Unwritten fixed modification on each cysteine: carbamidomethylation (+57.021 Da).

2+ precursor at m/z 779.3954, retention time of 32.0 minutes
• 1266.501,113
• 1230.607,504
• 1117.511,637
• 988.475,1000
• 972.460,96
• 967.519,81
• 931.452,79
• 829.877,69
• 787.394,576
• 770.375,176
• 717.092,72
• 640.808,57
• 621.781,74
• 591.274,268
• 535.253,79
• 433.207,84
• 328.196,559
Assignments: y4 433.207, y6 591.274, prec-18^2+ 770.375, y8 787.394, y10 931.452, b10 967.519, y11 988.475, y12 1117.511, y13 1230.607
First choice: DLVLEGGSPVGTDNGK (90%)
Precursor mass error: +5.2 ppm; Cleavages seen: 7 of 15; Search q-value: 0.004; Neutral mass: 1556.776 Da; Residues the ladder does not order: D1-V3, G7-S8, P9-V10, G11-T12, D13-K16

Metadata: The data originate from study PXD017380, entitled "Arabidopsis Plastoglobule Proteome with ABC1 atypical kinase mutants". Sample from Arabidopsis thaliana. Proteins were subjected to digestion with trypsin. The mass spectrometer used for acquisition was Q Exactive.